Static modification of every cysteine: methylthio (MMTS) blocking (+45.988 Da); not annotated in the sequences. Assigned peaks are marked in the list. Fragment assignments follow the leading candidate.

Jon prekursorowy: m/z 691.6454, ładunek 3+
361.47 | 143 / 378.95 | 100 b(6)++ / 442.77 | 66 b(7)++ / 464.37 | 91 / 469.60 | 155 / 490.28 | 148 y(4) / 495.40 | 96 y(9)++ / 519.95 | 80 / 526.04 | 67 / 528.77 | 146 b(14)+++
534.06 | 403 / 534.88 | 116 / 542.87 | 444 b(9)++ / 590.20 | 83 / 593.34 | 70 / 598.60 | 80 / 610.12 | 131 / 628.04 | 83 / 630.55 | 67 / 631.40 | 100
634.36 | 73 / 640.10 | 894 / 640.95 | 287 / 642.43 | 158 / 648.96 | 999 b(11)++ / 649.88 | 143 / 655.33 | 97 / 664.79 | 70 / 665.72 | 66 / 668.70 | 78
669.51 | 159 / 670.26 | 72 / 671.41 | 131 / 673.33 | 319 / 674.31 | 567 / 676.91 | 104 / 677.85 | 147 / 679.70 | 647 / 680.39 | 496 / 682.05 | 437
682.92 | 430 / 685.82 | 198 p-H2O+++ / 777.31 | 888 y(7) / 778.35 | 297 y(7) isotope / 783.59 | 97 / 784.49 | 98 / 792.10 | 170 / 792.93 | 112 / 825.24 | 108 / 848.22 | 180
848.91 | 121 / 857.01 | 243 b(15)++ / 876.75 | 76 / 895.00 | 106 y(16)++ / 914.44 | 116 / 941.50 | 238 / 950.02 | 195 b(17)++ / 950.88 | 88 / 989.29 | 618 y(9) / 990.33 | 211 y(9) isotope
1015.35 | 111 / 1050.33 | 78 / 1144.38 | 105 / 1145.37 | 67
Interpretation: QRGREEQAEPDGTEEGER
Estimated probability: 99%
PTMs: none; Elemental formula: C80H129N29O36; Precursor mass error: -0.5 ppm; Cleavages seen: 8 of 17; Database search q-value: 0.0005; From protein: Myosin heavy chain, muscle (BEMITA_LOCUS1370, A0A9P0A0Z4)

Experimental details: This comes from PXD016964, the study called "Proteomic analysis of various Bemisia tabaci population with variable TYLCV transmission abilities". The sample derives from Bemisia tabaci. Sample conditions: material: whole adult insects; medium: cotton seedlings. Digestion enzyme: trypsin. Data were collected on LTQ Orbitrap Velos. Low-resolution MS/MS; allow 0.5 m/z on fragment masses.